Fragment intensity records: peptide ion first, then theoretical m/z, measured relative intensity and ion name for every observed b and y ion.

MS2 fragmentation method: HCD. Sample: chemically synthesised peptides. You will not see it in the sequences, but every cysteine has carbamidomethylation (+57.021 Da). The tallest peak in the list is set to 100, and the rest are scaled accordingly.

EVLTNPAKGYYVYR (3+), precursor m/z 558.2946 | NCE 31
175.119 7 y1
229.118 9 b2
300.661 1 y4++
338.182 8 y2
342.202 1 b3
437.251 11 y3
455.753 1 b9++
474.751 17 y7++
510.269 8 y8++
557.293 1 b5
558.795 100 y9++
600.314 19 y4
615.817 32 y10++
666.341 38 y11++
722.883 47 y12++
763.377 9 y5
772.417 2 y13++
820.399 49 y6
948.494 16 y7
1019.531 8 y8
1116.584 13 y9
1230.627 1 y10

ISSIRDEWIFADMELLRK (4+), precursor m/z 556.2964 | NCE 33
147.113 23 y1
201.123 59 b2
303.214 11 y2
395.236 37 y6++
416.298 30 y3
452.750 29 y7++
488.268 39 y8++
494.248 16 b8++
529.382 52 y4
561.802 84 y9++
618.344 22 y10++
658.425 63 y5
674.687 31 y16+++
703.698 92 y17+++
711.384 5 y11++
717.357 8 b12++
789.465 56 y6
801.410 16 b7
904.492 100 y7
960.482 6 b16++
975.529 88 y8
987.489 96 b8
1100.573 13 b9
1122.598 74 y9

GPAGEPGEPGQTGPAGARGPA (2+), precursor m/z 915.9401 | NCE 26
155.081 3 b2
187.108 1 y2
226.119 4 b3
244.129 1 y3
283.140 3 b4
400.230 3 y4
412.183 31 b5
471.267 2 y5
509.235 3 b6
528.289 5 y6
566.257 5 b7
568.794 9 y13++
599.326 1 y7
633.315 1 y14++
661.826 1 y15++
695.299 40 b8
710.352 100 y16++
753.400 8 y9
774.874 3 y17++
792.352 1 b9
794.379 5 b18++
803.384 6 y18++
822.890 3 b19++
838.903 1 y19++
849.374 1 b10
854.448 7 y10
871.416 1 b20++
887.429 2 y20++
977.432 3 b11
982.506 1 y11
1039.528 2 y12
1078.480 3 b12
1135.501 2 b13
1136.581 53 y13
1265.623 2 y14
1303.591 1 b15
1322.645 3 y15
1360.613 1 b16
1419.698 33 y16
1431.650 1 b17
1548.740 1 y17
1605.762 1 y18
1676.799 1 y19

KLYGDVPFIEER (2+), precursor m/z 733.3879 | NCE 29
175.119 9 y1
242.186 11 b2
304.162 15 y2
395.708 2 y6++
405.250 9 b3
433.204 4 y3
445.243 1 y7++
462.271 2 b4
546.288 2 y4
577.298 9 b5
612.798 1 y10++
669.340 1 y11++
676.366 13 b6
693.357 3 y5
790.409 68 y6
889.478 41 y7
920.488 1 b8
1004.505 10 y8
1033.572 2 b9
1061.526 44 y9
1162.614 3 b10
1224.589 100 y10
1291.657 1 b11
1337.674 36 y11

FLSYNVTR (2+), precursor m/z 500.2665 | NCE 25
175.119 1 y1
261.160 24 b2
276.167 3 y2
326.674 1 y5++
348.192 4 b3
370.190 1 y6++
375.235 2 y3
426.732 2 y7++
489.278 9 y4
511.255 1 b4
625.298 1 b5
652.341 11 y5
724.366 1 b6
739.373 100 y6
825.414 1 b7
852.457 7 y7

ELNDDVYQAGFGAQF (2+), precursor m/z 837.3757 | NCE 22
166.086 25 y1
294.145 88 y2
365.182 12 y3
422.203 28 y4
569.272 8 y5
587.231 17 b5
626.293 80 y6
686.299 67 b6
697.330 100 y7
825.389 57 y8
849.362 25 b7
977.421 41 b8
988.452 78 y9
1048.458 36 b9
1105.480 23 b10
1252.548 33 b11
1309.570 13 b12
1380.607 18 b13